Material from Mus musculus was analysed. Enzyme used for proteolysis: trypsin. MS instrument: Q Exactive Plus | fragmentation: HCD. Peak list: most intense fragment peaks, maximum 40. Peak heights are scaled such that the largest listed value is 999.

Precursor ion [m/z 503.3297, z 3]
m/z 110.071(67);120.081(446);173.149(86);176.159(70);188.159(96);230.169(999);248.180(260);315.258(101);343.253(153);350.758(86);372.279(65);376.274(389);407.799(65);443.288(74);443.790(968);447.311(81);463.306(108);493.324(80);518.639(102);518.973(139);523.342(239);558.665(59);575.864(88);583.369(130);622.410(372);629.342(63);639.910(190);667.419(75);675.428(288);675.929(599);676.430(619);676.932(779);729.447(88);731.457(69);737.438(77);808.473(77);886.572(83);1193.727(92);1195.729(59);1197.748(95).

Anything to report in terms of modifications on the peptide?
Yes, a TMT 6/10/11-plex tag on the N-terminus, a TMT 6/10/11-plex tag on K2 and a TMT 6/10/11-plex tag on K7.

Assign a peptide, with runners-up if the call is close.
[TMT6plex]-LK[TMT6plex]ADVFK[TMT6plex] (99%)

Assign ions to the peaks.
230.169 is tag ion, 443.790 is b4++, 120.081 is imm(F), 376.274 is y1, 622.410 is y3, 523.342 is y2, 343.253 is b1, 583.369 is y6++, 315.258 is a1, 350.758 is b2++, 886.572 is b4, 493.324 is b5++, 808.473 is y5, 737.438 is y4

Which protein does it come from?
Chromodomain-helicase-DNA-binding protein 5 (Chd5, A2A8L1), residues 934 to 940; it is shared, with other genes numbering 2.

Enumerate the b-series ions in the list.
b1, b2, b4 and b5.